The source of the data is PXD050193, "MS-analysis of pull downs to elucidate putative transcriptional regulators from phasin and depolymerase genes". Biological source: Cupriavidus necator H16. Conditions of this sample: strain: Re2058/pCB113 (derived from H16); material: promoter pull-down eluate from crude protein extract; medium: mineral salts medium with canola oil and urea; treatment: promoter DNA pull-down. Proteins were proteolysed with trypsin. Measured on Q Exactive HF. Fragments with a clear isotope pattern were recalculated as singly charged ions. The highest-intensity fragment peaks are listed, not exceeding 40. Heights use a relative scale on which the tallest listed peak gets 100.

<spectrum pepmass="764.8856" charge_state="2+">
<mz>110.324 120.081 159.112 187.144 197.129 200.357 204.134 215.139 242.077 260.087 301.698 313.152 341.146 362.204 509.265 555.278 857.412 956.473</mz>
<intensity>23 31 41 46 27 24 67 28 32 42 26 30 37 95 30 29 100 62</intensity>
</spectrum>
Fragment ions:
120.08	imm F
187.14	internal TL-CO
197.13	internal TL-H2O
204.13	y2
215.14	internal TL
242.08	b3-H2O
260.09	b3
341.15	b4-H2O
362.20	y4
509.27	y5
555.28	b6-H2O
857.41	y9
956.47	y10
Peptide candidates: {"GDSVTLVGFGSFSAGK": "90%"}
Mods: none | Theoretical neutral mass: 1527.7569 Da | Share of listed intensity explained: 81% | Cleavages seen: 6 of 15 | Protein match: DNA-binding protein HU family (hupB3, Q0K1U9) | Position in protein: 39-54 | Protein's organism: Cupriavidus necator | Measured neutral mass: 1527.757 Da | Stretches of unproven order: G1-S3, V4-L6, G8-S11, S13-A14, G15-K16